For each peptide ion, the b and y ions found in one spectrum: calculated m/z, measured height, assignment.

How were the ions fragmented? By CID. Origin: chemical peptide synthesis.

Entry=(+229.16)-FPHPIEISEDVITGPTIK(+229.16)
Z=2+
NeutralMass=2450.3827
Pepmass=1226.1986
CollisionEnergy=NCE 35
376.276   3999 "y1"
377.239   1600 "b1"
474.291   500 "b2"
489.360   800 "y2"
590.407   300 "y3"
611.350   3501 "b3"
640.348   3200 "b9++"
687.460   6601 "y4"
697.861   1200 "b10++"
708.403   500 "b4"
744.482   7597 "y5"
747.396   800 "b11++"
803.938   1000 "b12++"
821.487   2300 "b5"
845.529   9999 "y6"
854.461   600 "b13++"
882.972   200 "b14++"
921.027   1500 "y15++"
950.530   3899 "b6"
958.613   5600 "y7"
1038.083   6201 "y17++"
1038.564   400 "b17++"
1057.682   6298 "y8"
1063.614   2700 "b7"
1150.646   1000 "b8"
1172.709   2500 "y9"
1279.688   1600 "b9"
1301.751   1400 "y10"
1388.783   3401 "y11"
1394.715   4399 "b10"
1493.784   1800 "b11"
1501.867   3701 "y12"
1606.868   2700 "b12"
1630.910   1800 "y13"
1707.916   1400 "b13"
1764.937   1000 "b14"
1841.047   6801 "y15"
1963.037   400 "b16"
1978.106   300 "y16"
$$$$

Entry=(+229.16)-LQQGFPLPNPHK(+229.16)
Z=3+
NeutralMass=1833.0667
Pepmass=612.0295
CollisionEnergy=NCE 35
188.642   100 "y1++"
257.171   1800 "y2++"
305.697   6498 "y3++"
343.254   600 "b1"
362.719   200 "y4++"
376.276   6098 "y1"
411.245   9999 "y5++"
467.787   200 "y6++"
471.313   300 "b2"
513.335   2300 "y2"
516.314   1999 "y7++"
589.848   1999 "y8++"
599.371   1700 "b3"
618.359   200 "y9++"
656.393   2600 "b4"
682.388   400 "y10++"
724.430   700 "y4"
729.906   900 "b11++"
746.417   400 "y11++"
803.461   5800 "b5"
821.483   5000 "y5"
900.514   300 "b6"
934.567   300 "y6"
1013.598   6098 "b7"
1031.620   300 "y7"
1224.694   1100 "b9"
$$$$

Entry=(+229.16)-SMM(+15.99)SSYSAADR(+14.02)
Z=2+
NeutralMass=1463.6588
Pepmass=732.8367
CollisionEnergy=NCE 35
304.162   400 "y2"
317.202   1200 "b1"
375.199   200 "y3"
435.701   200 "y8++"
446.236   500 "y4"
448.243   900 "b2"
533.268   800 "y5"
574.739   100 "y10++"
595.278   1200 "b3"
682.310   1200 "b4"
696.331   1300 "y6"
769.342   1000 "b5"
783.363   1200 "y7"
870.395   1800 "y8"
932.406   1400 "b6"
1017.431   500 "y9"
1019.438   800 "b7"
1090.475   1000 "b8"
1148.471   1300 "y10"
1161.512   1100 "b9"
1276.539   9999 "b10"
$$$$

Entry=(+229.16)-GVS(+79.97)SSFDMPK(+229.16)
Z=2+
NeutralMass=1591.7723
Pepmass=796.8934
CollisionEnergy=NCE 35
287.192   200 "b1"
376.276   3999 "y1"
386.260   600 "b2"
473.328   5600 "y2"
477.252   200 "y6++"
553.258   300 "b3"
604.369   9999 "y3"
640.290   600 "b4"
719.396   1300 "y4"
727.323   400 "b5"
866.464   500 "y5"
874.391   300 "b6"
953.496   800 "y6"
989.418   5400 "b7"
1040.528   2300 "y7"
1120.458   1800 "b8"
1207.527   300 "y8"
1217.511   500 "b9"
$$$$

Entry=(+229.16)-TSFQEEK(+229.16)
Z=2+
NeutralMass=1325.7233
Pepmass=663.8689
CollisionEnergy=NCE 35
331.218   4499 "b1"
376.276   9799 "y1"
381.713   200 "y4++"
418.250   5097 "b2"
455.248   100 "y5++"
498.764   100 "y6++"
505.318   9999 "y2"
565.318   3701 "b3"
634.361   8798 "y3"
693.377   4299 "b4"
762.419   4399 "y4"
822.419   7997 "b5"
909.488   8300 "y5"
951.462   7099 "b6"
996.520   7797 "y6"
$$$$

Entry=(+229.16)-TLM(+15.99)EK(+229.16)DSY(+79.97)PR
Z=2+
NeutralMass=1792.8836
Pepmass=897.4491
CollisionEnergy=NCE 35
272.172   400 "y2"
331.218   300 "b1"
444.302   600 "b2"
515.201   400 "y3"
537.763   100 "y6++"
591.337   300 "b3"
596.836   400 "b6++"
602.233   9999 "y4"
675.802   200 "y8++"
717.260   900 "y5"
720.380   1000 "b4"
732.344   400 "y9++"
761.867   500 "b8++"
810.393   500 "b9++"
1074.518   1300 "y6"
1077.638   600 "b5"
1192.665   6699 "b6"
1203.561   300 "y7"
1279.697   200 "b7"
1350.596   200 "y8"
1463.680   100 "y9"
1522.726   400 "b8"
1619.779   100 "b9"
$$$$

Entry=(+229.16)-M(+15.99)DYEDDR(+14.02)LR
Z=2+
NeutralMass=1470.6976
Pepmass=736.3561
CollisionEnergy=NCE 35
287.177   300 "y4++"
288.203   400 "y2"
377.206   700 "b1"
458.320   7201 "y3"
490.743   300 "y7++"
492.233   7099 "b2"
548.257   300 "y8++"
573.347   6899 "y4"
592.758   300 "b7++"
649.300   4899 "b8++"
655.296   500 "b3"
688.374   5698 "y5"
784.339   1999 "b4"
817.416   300 "y6"
899.365   9999 "b5"
980.480   7402 "y7"
1014.392   7099 "b6"
1095.506   700 "y8"
1184.509   200 "b7"
1297.593   800 "b8"
$$$$

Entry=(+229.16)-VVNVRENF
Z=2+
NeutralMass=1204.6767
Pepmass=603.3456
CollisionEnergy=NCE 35
280.129   152 "y2"
329.239   2575 "b1"
399.263   2878 "b5++"
409.172   152 "y3"
428.307   1212 "b2"
463.785   1817 "b6++"
520.806   9999 "b7++"
542.350   2121 "b3"
565.273   454 "y4"
641.418   1817 "b4"
664.341   454 "y5"
778.384   1363 "y6"
877.453   4243 "y7"
926.562   303 "b6"
$$$$

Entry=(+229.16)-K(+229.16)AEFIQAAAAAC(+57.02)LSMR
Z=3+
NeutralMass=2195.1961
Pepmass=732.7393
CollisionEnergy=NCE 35
294.218   100 "b1++"
306.159   200 "y2"
329.736   400 "b2++"
393.191   500 "y3"
394.258   3000 "b3++"
440.212   100 "y8++"
467.792   3000 "b4++"
475.731   200 "y9++"
506.276   500 "y4"
511.250   400 "y10++"
524.334   4099 "b5++"
575.279   500 "y11++"
587.428   600 "b1"
588.363   5898 "b6++"
623.882   9999 "b7++"
631.821   400 "y12++"
658.465   500 "b2"
659.400   8398 "b8++"
666.306   1500 "y5"
694.919   7699 "b9++"
705.355   800 "y13++"
737.343   600 "y6"
765.956   900 "b11++"
787.508   600 "b3"
805.395   100 "y15++"
808.380   3401 "y7"
845.971   300 "b12++"
879.418   4099 "y8"
902.513   400 "b13++"
934.576   900 "b4"
946.029   600 "b14++"
950.455   3601 "y9"
1011.549   800 "b15++"
1021.492   6201 "y10"
1047.660   1200 "b5"
1149.550   1400 "y11"
1175.719   200 "b6"
1246.756   100 "b7"
1262.634   300 "y12"
1409.703   200 "y13"
$$$$

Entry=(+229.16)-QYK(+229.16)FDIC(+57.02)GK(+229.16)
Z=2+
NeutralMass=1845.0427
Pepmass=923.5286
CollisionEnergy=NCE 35
358.229   600 "b1"
376.276   400 "y1"
433.297   800 "y2"
521.292   600 "b2"
570.826   1300 "b5++"
593.328   1400 "y3"
627.368   200 "b6++"
663.386   500 "y7++"
706.412   8798 "y4"
707.384   1899 "b7++"
735.894   100 "b8++"
744.918   1200 "y8++"
821.439   1200 "y5"
878.550   1899 "b3"
968.507   1600 "y6"
1025.618   800 "b4"
1140.645   9999 "b5"
1253.729   900 "b6"
1325.765   1000 "y7"
1413.760   600 "b7"
1470.781   600 "b8"
1488.828   2099 "y8"
$$$$

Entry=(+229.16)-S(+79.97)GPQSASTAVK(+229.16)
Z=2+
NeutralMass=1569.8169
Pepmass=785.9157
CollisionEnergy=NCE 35
376.276   7597 "y1"
397.169   4499 "b1"
446.769   100 "y7++"
454.190   600 "b2"
475.344   3300 "y2"
546.381   3100 "y3"
551.243   200 "b3"
559.324   300 "y9++"
587.835   200 "y10++"
647.429   2900 "y4"
679.301   2199 "b4"
734.461   5000 "y5"
766.333   300 "b5"
805.498   3798 "y6"
837.371   400 "b6"
892.530   3200 "y7"
924.403   300 "b7"
1020.589   400 "y8"
1025.450   100 "b8"
1096.487   500 "b9"
1117.641   3100 "y9"
1174.663   9999 "y10"
1195.556   4199 "b10"
$$$$